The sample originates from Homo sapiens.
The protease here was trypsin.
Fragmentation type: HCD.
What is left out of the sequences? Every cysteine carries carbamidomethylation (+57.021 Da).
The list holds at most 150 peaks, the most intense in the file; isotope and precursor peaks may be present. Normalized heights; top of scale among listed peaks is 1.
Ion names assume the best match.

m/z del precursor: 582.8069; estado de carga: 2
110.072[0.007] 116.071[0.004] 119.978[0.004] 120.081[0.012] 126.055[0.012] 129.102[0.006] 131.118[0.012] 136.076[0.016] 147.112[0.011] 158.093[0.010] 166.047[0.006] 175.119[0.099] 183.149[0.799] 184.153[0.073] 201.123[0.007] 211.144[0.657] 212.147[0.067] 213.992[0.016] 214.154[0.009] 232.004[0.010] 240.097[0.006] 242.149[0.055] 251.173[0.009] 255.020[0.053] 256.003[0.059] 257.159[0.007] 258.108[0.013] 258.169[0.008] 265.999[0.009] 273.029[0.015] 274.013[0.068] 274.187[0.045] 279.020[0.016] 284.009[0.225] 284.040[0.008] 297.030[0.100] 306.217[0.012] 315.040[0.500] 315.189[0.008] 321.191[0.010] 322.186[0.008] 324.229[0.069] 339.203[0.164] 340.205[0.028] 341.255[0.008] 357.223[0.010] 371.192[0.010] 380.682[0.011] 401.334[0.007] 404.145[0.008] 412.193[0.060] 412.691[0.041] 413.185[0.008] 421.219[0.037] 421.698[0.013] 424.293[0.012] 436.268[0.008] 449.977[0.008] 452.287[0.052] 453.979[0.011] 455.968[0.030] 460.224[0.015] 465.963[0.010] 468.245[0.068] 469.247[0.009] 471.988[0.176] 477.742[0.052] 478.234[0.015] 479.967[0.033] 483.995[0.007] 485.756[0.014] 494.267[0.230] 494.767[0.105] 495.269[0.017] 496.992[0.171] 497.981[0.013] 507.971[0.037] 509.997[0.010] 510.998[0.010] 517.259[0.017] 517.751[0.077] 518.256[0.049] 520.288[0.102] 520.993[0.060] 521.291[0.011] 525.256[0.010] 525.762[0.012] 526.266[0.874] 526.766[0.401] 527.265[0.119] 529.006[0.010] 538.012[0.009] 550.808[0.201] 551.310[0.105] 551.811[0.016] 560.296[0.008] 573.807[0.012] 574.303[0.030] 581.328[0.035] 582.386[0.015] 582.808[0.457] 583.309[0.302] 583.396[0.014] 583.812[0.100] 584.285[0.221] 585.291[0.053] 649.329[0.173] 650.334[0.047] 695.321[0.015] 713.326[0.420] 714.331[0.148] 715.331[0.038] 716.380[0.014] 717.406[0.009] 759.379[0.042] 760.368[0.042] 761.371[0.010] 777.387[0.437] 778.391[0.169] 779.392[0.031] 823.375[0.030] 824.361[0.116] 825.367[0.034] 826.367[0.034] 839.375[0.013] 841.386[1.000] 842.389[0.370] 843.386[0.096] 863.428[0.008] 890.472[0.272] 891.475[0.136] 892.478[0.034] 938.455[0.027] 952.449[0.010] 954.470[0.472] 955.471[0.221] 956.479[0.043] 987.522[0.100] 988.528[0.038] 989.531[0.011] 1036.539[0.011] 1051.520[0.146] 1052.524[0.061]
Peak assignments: 175.119 (y1+); 274.187 (y2+); 421.219 (y3+); 713.326 (y5+); 841.386 (y6+); 954.470 (y7+); 477.742 (y7++); 1051.520 (y8+); 526.266 (y8++); 211.144 (b2+); 324.229 (b3+); 452.287 (b4+); 158.093 (y1-NH3+); 257.159 (y2-NH3+); 357.223 (y3-CH4SO+); 520.288 (y4-CH4SO+); 649.329 (y5-CH4SO+); 695.321 (y5-H2O+); 777.387 (y6-CH4SO+); 823.375 (y6-H2O+); 824.361 (y6-NH3+); 412.193 (y6-H2O++); 890.472 (y7-CH4SO+); 987.522 (y8-CH4SO+); 494.267 (y8-CH4SO++); 517.259 (y8-H2O++); 517.751 (y8-NH3++); 306.217 (b3-H2O+); 183.149 (a2+); 424.293 (a4+); 550.808 (prec-CH4SO++); 573.807 (prec-H2O++); 582.808 (prec++); 214.154 (int. IQ-CO); 240.097 (int. QE-H2O); 242.149 (int. IQ); 258.108 (int. QE); 339.203 (int. PIQ); 371.192 (int. IQE); 468.245 (int. PIQE); 136.076 (Imm-Y); 184.153 (a2+ iso1); 212.147 (b2+ iso1); 340.205 (int. PIQ iso1); 412.691 (y6-H2O++ iso1); 469.247 (int. PIQE iso1); 494.767 (y8-CH4SO++ iso1); 495.269 (y8-CH4SO++ iso2); 518.256 (y8-NH3++ iso1); 521.291 (y4-CH4SO+ iso1); 526.766 (y8++ iso1); 527.265 (y8++ iso2); 551.310 (prec-CH4SO++ iso1); 551.811 (prec-CH4SO++ iso2); 583.309 (prec++ iso1); 583.812 (prec++ iso2); 650.334 (y5-CH4SO+ iso1); 714.331 (y5+ iso1); 715.331 (y5+ iso2); 778.391 (y6-CH4SO+ iso1); 779.392 (y6-CH4SO+ iso2); 825.367 (y6-NH3+ iso1); 826.367 (y6-NH3+ iso2); 842.389 (y6+ iso1); 843.386 (y6+ iso2); 891.475 (y7-CH4SO+ iso1); 892.478 (y7-CH4SO+ iso2); 955.471 (y7+ iso1); 956.479 (y7+ iso2); 988.528 (y8-CH4SO+ iso1); 989.531 (y8-CH4SO+ iso2); 1052.524 (y8+ iso1)
Plausible peptides: {"LPIQEYM(ox)VR": "almost certain"}
Elemental formula: C52H85N13O15S
Calculated mass: 1163.6009 Da
Precursor mass error: -1.4 ppm
Share of listed intensity explained: 81%
Precursor neutral mass: 1163.599 Da